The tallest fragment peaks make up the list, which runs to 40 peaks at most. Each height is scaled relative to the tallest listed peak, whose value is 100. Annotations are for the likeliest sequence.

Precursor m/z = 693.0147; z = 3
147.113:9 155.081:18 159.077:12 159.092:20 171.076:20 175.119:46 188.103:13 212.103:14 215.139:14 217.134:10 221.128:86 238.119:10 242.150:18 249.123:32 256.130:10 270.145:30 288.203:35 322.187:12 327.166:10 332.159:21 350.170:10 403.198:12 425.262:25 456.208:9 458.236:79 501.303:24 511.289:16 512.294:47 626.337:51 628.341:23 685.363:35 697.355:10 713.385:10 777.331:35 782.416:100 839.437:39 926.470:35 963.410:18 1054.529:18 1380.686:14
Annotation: [(782.416, "y8"), (458.236, "y4"), (175.119, "y1"), (839.437, "y9"), (685.363, "y7"), (926.470, "y10"), (270.145, "P[+15.9949]GV internal"), (628.341, "y6"), (171.076, "P[+15.9949]G internal"), (155.081, "PG internal"), (1054.529, "y12"), (242.150, "LGA internal"), (511.289, "P[+15.9949]GVLGA internal"), (212.103, "GPG internal"), (1380.686, "y16"), (159.077, "a2"), (697.355, "b8"), (238.119, "PGT-H2O internal"), (256.130, "PGT internal"), (327.166, "APGT internal"), (456.208, "b5")]
Top candidate: GEP[+15.9949]GVLGAPGTAGASGPGGLPGER (very weak, 35%)

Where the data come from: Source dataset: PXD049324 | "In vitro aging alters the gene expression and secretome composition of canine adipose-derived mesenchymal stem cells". Material from Canis lupus familiaris was analysed. Sample details: strain: adipose-derived mesenchymal stem cells; material: secretome (conditioned culture medium); health: healthy donor; medium: serum-free DMEM low glucose, 48 h; extract: TCA/deoxycholate protein precipitation, trypsin digest. Digestion: trypsin. Measurements were performed with Q Exactive Plus as the instrument.